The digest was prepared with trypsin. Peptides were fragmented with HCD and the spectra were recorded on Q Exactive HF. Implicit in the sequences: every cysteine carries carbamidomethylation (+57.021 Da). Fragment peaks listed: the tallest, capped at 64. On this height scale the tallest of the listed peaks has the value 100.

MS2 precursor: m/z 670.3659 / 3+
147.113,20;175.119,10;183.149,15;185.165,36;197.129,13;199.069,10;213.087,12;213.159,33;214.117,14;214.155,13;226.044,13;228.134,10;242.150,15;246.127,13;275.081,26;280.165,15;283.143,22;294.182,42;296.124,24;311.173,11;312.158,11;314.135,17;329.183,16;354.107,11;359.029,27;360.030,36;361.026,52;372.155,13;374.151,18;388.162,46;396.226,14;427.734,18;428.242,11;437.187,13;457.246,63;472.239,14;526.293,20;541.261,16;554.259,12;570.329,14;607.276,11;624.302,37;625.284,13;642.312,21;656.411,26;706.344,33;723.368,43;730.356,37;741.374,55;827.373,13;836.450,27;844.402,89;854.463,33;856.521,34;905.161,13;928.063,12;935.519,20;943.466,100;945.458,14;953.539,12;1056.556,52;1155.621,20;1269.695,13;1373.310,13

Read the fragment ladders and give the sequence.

From precursor m/z 670.3659 and charge 3+, the neutral mass comes to 2008.076 Da.

Take water plus a proton (19.018) as the start and read the y series from the C-terminus:
y1 147.113: +128.095 = K
y2 294.182: +147.069 = F
y3 457.246: +163.064 = Y
y4 570.329: +113.083 = L/I
y5 730.356: +160.027 = C(+57.02)
y6 844.402: +114.046 = N
y7 943.466: +99.064 = V
y8 1056.556: +113.090 = L/I
y9 1155.621: +99.065 = V
How far from the last y ion to MH+? 853.46 = a gap, not read here

Reading from the N-terminal end, the b series starts at a proton (1.007):
b2 242.150: +241.143 = a gap, perhaps L/I + Q
b3 329.183: +87.033 = S
b5 541.261: +212.078 = a gap, perhaps D + P
b6 642.312: +101.051 = T
b7 741.374: +99.062 = V
b8 854.463: +113.089 = L/I
b9 953.539: +99.076 = V

The steps fix [241.143 Da]S[212.078 Da]TVLVLVNCLYFK, where a mass stands for residues that they leave open. Leu and Ile weigh the same, so both are written L.

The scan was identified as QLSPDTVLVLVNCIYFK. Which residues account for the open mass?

- QL: calculated 241.143, observed 241.143
- PD: calculated 212.080, observed 212.078
Whole peptide: calculated 2008.070 Da, measured 2008.076.

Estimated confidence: 0.99
Marked peaks: 147.113 (y1), 185.165 (internal VL-28), 213.087 (internal PD), 213.159 (internal VL), 214.117 (internal VN), 214.155 (a2), 242.150 (b2), 275.081 (internal NC), 294.182 (y2), 296.124 (internal PDT-18), 311.173 (b3-18), 312.158 (b3-17), 314.135 (internal PDT), 329.183 (b3), 374.151 (internal VNC), 388.162 (internal NCI), 437.187 (internal CIY), 457.246 (y3), 472.239 (y7(2+)), 541.261 (b5), 570.329 (y4), 624.302 (b6-18), 625.284 (b6-17), 642.312 (b6), 723.368 (b7-18), 730.356 (y5), 741.374 (b7), 827.373 (y6-17), 836.450 (b8-18), 844.402 (y6), 854.463 (b8), 935.519 (b9-18), 943.466 (y7), 953.539 (b9), 1056.556 (y8), 1155.621 (y9)